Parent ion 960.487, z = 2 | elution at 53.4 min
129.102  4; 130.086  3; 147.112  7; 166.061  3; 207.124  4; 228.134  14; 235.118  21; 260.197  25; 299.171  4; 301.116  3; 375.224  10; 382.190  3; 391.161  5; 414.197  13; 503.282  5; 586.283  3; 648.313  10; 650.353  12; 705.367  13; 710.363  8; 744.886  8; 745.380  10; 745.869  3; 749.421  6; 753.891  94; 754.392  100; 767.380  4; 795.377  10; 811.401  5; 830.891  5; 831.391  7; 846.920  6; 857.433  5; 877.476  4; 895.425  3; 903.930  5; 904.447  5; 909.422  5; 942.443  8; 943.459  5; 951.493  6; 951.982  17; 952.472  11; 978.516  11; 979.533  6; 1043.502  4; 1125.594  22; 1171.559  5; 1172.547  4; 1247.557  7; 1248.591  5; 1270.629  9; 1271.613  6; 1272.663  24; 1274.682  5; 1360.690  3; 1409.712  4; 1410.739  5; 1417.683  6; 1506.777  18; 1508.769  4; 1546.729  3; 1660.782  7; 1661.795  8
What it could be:
  LNADPHFFTQVFQDLK (prob. 99%)
Mods: none
Theoretical neutral mass: 1918.9577 Da
Cleavages seen: 15 of 15
Annotation: y1-H2O = 129.102; y1-NH3 = 130.086; y1 = 147.112; internal PH-CO = 207.124; b2 = 228.134; internal PH = 235.118; y2 = 260.197; b3 = 299.171; internal NAD = 301.116; y3 = 375.224; internal PHF = 382.190; internal FQD = 391.161; b4 = 414.197; y4 = 503.282; b10++ = 586.283; b6 = 648.313; y5 = 650.353; y11++ = 705.367; y12-H2O++ = 744.886; y12-NH3++ = 745.380; y6 = 749.421; y12++ = 753.891; y12++ isotope = 754.392; a7 = 767.380; b7 = 795.377; y13++ = 811.401; b14++ = 830.891; b14++ isotope = 831.391; y14++ = 846.920; y7 = 877.476; y15-NH3++ = 895.425; y15++ = 903.930; b8 = 942.443; parent-H2O++ = 951.493; parent-NH3++ = 951.982; y8 = 978.516; b9 = 1043.502; y9 = 1125.594; b10 = 1171.559; b11 = 1270.629; y10 = 1272.663; y11 = 1409.712; b12 = 1417.683; y12 = 1506.777; b14 = 1660.782; b14 isotope = 1661.795

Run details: Precursors were fragmented using HCD. Source: synthetic peptides.